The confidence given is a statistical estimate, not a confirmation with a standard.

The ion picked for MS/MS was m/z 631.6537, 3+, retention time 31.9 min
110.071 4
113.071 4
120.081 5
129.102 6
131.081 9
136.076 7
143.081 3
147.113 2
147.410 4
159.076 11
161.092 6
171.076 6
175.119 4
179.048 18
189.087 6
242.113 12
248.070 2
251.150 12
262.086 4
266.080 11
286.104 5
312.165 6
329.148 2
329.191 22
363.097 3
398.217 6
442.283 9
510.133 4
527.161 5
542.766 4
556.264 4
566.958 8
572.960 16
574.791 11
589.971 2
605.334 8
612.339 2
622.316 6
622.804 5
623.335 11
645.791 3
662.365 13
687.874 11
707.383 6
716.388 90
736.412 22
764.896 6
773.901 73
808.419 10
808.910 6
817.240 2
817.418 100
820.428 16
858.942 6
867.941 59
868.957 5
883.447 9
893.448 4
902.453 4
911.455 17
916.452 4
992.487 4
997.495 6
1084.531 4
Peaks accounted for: y1 +R at 175.119; y3 +PG at 329.191; y4 +L at 442.283; y5 +Y at 605.334; y6 +G at 662.365; y8 +GT at 820.428; y10 +GN(deam) at 992.487; y11^2 +R at 574.791; y13^2 +IL at 687.874; y14^2 +G at 716.388; y15^2 +D at 773.901; y16^2 +S at 817.418; y17^2 +T at 867.941; y18^2 +S at 911.455; b2 +AS at 159.076; y3-NH3 at 312.165; y14-H2O^2 at 707.383; y15-H2O^2 at 764.896; y16-H2O^2 at 808.419; y16-NH3^2 at 808.910; y17-H2O^2 at 858.942; y18-H2O^2 at 902.453; b3-H2O at 242.113; b4-H2O at 329.148; a2 at 131.081; int. ST-CO at 161.092; int. ST-H2O at 171.076; int. ST at 189.087; Y immonium at 136.076
Likeliest peptide: ASTSDGILRGN(deam)GTGYLPGR (very strong)
Modified residues: deamidation on N11 | Chemical formula: C79H129N25O29 | Calculated monoisotopic mass: 1891.9388 Da | Error: +0.2 ppm | Share of listed intensity explained: 72% | Bonds covered: 14 of 18 | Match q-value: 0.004 | Measured neutral mass: 1891.939 Da | Residues whose order the peaks leave open: G10-N11, G12-T13, P17-G18

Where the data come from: The sample: run type: standard; material: synthetic tryptic peptide pool. Mass spectrometer: Orbitrap Fusion ETD. Fragmentation method: HCD. No biological sample was used; the peptides were synthesised.